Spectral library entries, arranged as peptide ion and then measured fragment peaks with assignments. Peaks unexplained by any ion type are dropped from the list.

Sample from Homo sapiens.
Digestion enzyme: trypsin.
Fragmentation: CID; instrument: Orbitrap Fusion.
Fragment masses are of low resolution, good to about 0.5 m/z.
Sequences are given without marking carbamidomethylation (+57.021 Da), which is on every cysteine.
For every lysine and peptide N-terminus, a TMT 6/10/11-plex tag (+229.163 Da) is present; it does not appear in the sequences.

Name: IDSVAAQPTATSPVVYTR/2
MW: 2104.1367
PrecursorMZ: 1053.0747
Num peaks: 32
343.2 4 b1
458.3 24 b2
545.4 10 b3
616.4 4 a4
644.3 17 b4
715.4 28 b5
734.5 9 y6
786.4 26 b6
787.5 3 b6 isotope
803.5 9 y7-H2O
821.5 9 y7
886.7 9 a7
914.5 62 b7
915.4 4 b7 isotope
922.5 7 y8
1044.2 16 prec-H2O++
1174.7 3 y11-NH3
1183.7 6 b10
1191.6 100 y11
1192.6 18 y11 isotope
1266.6 3 b11-H2O
1284.7 5 b11
1302.8 5 y12-NH3
1319.7 15 y12
1353.8 3 b12-H2O
1390.8 27 y13
1391.9 4 y13 isotope
1461.8 21 y14
1462.8 6 y14 isotope
1560.9 4 y15
1647.9 30 y16
1762.9 6 y17
Confidence: secure, 99%